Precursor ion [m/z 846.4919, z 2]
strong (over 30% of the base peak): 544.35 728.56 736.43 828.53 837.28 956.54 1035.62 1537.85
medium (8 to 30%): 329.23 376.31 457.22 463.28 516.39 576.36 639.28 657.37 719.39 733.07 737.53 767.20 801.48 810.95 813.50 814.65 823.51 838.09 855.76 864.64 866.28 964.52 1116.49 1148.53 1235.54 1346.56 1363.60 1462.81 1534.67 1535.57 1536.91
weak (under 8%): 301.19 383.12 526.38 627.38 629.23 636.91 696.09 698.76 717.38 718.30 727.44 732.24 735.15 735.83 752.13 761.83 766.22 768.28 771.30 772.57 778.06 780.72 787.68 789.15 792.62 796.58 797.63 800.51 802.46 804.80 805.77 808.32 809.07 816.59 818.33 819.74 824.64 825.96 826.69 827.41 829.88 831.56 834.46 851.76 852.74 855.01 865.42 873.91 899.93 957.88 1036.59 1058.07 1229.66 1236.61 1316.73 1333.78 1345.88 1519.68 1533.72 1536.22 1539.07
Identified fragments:
y4 736.43
b7 956.54
b5 728.56
y7 1035.62
precursor-H2O++ 837.28
b3 544.35
b4 657.37
y6 964.52
y10 1363.60
y9 1235.54
b2 457.22
y8 1148.53
y4-NH3 719.39
b1 329.23
y2 463.28
y1 376.31
a3 516.39
b6-H2O 823.51
y3 576.36
b8 1116.49
b4-H2O 639.28
y4 isotope 737.53
a6 813.50
a1 301.19
y4-H2O 718.30
b10 1316.73
b6-H2O isotope 824.64
y5-NH3 834.46
y7 isotope 1036.59
b3-H2O 526.38
y9 isotope 1236.61
b9 1229.66
Proposed sequence: [+229.1629]-VQSLALDC[+57.0215]LSK[+229.1629] 0.99
Mods: a TMT 6/10/11-plex tag on the N-terminus, carbamidomethylation on C8 and a TMT 6/10/11-plex tag on K11
Calculated mass: 1690.9693 Da
Precursor mass error: -0.1 ppm
Intensity explained: 56%
Cleavages seen: 9 of 10
Protein match: ADP-ribosylation factor guanine nucleotide-exchange factor SEC7 (SEC7, P11075)
Protein positions: 291-301
Precursor neutral mass: 1690.969 Da
Stretches of unproven order: L6-D7

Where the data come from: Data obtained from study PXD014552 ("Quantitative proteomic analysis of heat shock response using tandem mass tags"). Species: Saccharomyces cerevisiae. Reduction (TCEP), alkylation (iodoacetamide), chloroform-methanol cleanup, trypsin digestion, Sep-Pak desalting, TMT 2-plex labelling, basic-pH C18 fractionation into super-fractions, nano-LC C18 on Orbitrap Fusion/Lumos with CID MS2 ion trap and SPS-HCD MS3 (multinotch). Recorded for this sample: run type: fraction series; method: TMT 2-plex, multinotch SPS-MS3, Orbitrap Fusion; fraction: super-fraction 12. Low-resolution MS/MS; allow 0.5 m/z on fragment masses.